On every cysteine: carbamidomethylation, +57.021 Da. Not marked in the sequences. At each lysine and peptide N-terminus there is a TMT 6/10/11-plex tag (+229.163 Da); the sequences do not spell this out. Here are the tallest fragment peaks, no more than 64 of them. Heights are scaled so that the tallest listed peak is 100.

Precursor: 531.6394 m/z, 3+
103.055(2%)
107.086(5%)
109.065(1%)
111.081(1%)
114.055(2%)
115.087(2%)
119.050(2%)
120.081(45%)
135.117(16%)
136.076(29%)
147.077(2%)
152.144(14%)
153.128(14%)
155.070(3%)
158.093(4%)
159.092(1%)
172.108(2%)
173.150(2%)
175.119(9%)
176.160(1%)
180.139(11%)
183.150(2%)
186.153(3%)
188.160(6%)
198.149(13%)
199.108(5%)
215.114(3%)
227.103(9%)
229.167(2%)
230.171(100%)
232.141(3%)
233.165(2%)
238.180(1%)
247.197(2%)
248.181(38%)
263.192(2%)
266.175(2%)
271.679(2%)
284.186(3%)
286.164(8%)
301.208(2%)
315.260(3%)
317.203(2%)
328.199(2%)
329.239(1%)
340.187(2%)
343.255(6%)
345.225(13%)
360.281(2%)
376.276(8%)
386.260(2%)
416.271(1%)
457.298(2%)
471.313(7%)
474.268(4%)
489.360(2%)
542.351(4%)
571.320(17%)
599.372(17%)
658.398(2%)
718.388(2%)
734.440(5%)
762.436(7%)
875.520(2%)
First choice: LQAGYLFPEIGR (99%)
Formula: C72[13C]4H118N17[15N]O19
Matched intensity: 60%
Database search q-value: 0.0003
Order not shown by the fragments: none
Labelled peaks:
| m/z | ion |
|---|---|
| 120.081 | immonium F |
| 136.076 | immonium Y |
| 158.093 | y1-NH3 |
| 175.119 | y1 |
| 215.114 | y2-NH3 |
| 230.171 | tag ion |
| 232.141 | y2 |
| 286.164 | y5++ |
| 315.260 | a1 |
| 328.199 | y3-NH3 |
| 340.187 | PEI internal |
| 343.255 | b1 |
| 345.225 | y3 |
| 471.313 | b2 |
| 474.268 | y4 |
| 542.351 | b3 |
| 571.320 | y5 |
| 599.372 | b4 |
| 718.388 | y6 |
| 734.440 | a5 |
| 762.436 | b5 |
| 875.520 | b6 |

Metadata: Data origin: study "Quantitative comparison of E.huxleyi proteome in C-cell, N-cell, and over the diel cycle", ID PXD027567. Source species: Emiliania huxleyi. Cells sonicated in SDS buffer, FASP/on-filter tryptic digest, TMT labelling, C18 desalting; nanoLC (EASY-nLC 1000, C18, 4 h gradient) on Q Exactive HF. The proteins were cleaved with trypsin. Instrument: Q Exactive HF (fragmentation by HCD).